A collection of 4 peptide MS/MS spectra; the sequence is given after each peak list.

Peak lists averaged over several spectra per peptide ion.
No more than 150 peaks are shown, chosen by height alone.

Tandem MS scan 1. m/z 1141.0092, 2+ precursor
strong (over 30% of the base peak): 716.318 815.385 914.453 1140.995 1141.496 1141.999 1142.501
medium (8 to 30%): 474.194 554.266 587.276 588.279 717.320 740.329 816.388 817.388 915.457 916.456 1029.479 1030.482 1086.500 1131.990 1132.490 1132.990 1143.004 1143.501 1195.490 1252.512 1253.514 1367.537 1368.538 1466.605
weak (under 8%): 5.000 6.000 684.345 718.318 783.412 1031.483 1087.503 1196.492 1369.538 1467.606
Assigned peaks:
554.266,y4
740.329,y6
1195.490,y10
1252.512,y11
1367.537,y12
1466.605,y13
474.194,b5
587.276,b6
716.318,b7
815.385,b8
914.453,b9
1029.479,b10
1086.500,b11
1131.990,precursor-H2O^2
1140.995,precursor^2
588.279,b6 iso1
717.320,b7 iso1
718.318,b7 iso2
816.388,b8 iso1
817.388,b8 iso2
915.457,b9 iso1
916.456,b9 iso2
1030.482,b10 iso1
1031.483,b10 iso2
1087.503,b11 iso1
1132.490,precursor-H2O^2 iso1
1132.990,precursor-H2O^2 iso2
1141.496,precursor^2 iso1
1141.999,precursor^2 iso2
1142.501,precursor^2 iso3
1196.492,y10 iso1
1253.514,y11 iso1
1368.538,y12 iso1
1369.538,y12 iso2
1467.606,y13 iso1
Putative peptide: AMAAEIEVVDGPNDEGEMFTR (very likely, 90%)
Molecular formula: C95H149N25O36S2

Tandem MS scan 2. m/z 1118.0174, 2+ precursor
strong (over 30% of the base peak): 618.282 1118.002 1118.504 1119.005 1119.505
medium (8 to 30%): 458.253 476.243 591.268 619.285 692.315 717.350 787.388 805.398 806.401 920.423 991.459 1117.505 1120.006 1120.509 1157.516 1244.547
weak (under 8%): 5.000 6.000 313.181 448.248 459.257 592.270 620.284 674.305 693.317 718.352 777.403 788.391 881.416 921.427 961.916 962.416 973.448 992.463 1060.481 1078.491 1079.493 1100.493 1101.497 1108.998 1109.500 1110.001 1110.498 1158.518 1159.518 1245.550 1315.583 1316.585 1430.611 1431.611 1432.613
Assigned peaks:
458.253,y4
618.282,y5
717.350,y6
1100.493,y9
1157.516,y10
1244.547,y11
1315.583,y12
1430.611,y13
961.916,y17^2
313.181,b4
476.243,b5
591.268,b6
692.315,b7
805.398,b8
920.423,b9
991.459,b10
1078.491,b11
674.305,b7-H2O
787.388,b8-H2O
973.448,b10-H2O
1060.481,b11-H2O
448.248,a5
777.403,a8
1108.998,precursor-H2O^2
1118.002,precursor^2
459.257,y4 iso1
592.270,b6 iso1
619.285,y5 iso1
620.284,y5 iso2
693.317,b7 iso1
718.352,y6 iso1
788.391,b8-H2O iso1
806.401,b8 iso1
921.427,b9 iso1
962.416,y17^2 iso1
992.463,b10 iso1
1079.493,b11 iso1
1101.497,y9 iso1
1109.500,precursor-H2O^2 iso1
1110.001,precursor-H2O^2 iso2
1110.498,precursor-H2O^2 iso3
1118.504,precursor^2 iso1
1119.005,precursor^2 iso2
1119.505,precursor^2 iso3
1158.518,y10 iso1
1159.518,y10 iso2
1245.550,y11 iso1
1316.585,y12 iso1
1431.611,y13 iso1
1432.613,y13 iso2
Putative peptide: AGALYDTIDASGGYYVC(cam)PVDK (near certain, 99%)
Molecular formula: C99H147N23O34S

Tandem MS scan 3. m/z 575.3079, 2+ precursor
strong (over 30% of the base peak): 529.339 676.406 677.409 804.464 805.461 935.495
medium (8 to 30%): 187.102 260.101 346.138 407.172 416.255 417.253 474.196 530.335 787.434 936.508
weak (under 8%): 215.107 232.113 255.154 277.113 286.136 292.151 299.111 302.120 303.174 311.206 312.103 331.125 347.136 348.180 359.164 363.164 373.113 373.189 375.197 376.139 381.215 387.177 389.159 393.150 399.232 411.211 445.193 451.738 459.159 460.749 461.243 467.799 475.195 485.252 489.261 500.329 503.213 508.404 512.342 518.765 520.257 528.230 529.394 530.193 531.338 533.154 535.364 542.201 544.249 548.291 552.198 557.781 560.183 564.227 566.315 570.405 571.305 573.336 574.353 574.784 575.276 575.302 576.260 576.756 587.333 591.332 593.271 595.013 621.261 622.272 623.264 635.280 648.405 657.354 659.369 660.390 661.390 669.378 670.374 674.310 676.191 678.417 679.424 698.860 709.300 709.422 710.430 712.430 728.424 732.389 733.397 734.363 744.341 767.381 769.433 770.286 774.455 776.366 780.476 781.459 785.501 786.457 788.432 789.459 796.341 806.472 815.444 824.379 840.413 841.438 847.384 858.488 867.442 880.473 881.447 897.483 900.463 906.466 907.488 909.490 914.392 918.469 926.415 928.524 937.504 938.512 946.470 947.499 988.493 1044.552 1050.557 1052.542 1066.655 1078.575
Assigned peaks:
303.174,y2
416.255,y3
529.339,y4
676.406,y5
804.464,y6
935.495,y7
346.138,b3
474.196,b4
621.261,b5
399.232,y3-NH3
787.434,y6-NH3
918.469,y7-NH3
187.102,a2
593.271,a5
575.302,precursor^2
232.113,int MQ-CO
260.101,int MQ
407.172,int MQF
520.257,int MQFL
347.136,b3 iso1
475.195,b4 iso1
530.335,y4 iso1
531.338,y4 iso2
622.272,b5 iso1
677.409,y5 iso1
678.417,y5 iso2
788.432,y6-NH3 iso1
805.461,y6 iso1
806.472,y6 iso2
936.508,y7 iso1
937.504,y7 iso2
938.512,y7 iso3
Putative peptide: DVMQFLIQR (near certain, 99%)
Molecular formula: C51H84N14O14S

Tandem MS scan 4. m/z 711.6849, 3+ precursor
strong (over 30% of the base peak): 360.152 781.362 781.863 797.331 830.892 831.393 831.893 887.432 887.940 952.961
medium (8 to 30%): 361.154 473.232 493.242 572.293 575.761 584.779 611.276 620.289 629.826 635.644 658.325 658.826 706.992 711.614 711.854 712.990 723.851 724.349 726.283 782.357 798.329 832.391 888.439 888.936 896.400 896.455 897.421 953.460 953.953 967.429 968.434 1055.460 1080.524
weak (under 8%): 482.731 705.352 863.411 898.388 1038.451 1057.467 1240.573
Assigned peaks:
896.455,y8
629.826,y11^2
658.325,y12^2
723.851,y13^2
781.362,y14^2
830.892,y15^2
887.432,y16^2
952.961,y17^2
635.644,y17^3
360.152,b3
473.232,b4
572.293,b5
361.154,b3 iso1
658.826,y12^2 iso1
724.349,y13^2 iso1
781.863,y14^2 iso1
782.357,y14^2 iso2
831.393,y15^2 iso1
831.893,y15^2 iso2
832.391,y15^2 iso3
887.940,y16^2 iso1
888.439,y16^2 iso2
888.936,y16^2 iso3
953.460,y17^2 iso1
953.953,y17^2 iso2
Putative peptide: DLMIVN(deam)MGPQHPSMHGVLR (very likely, 90%)
Molecular formula: C91H149N27O26S3
Source protein: NAD(P)H-quinone oxidoreductase subunit H, chloroplastic (ndhH, P25709)
Protein positions: 9-27
Taxon: Zea mays

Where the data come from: Taxon: Zea mays. Fragmentation was carried out by CID.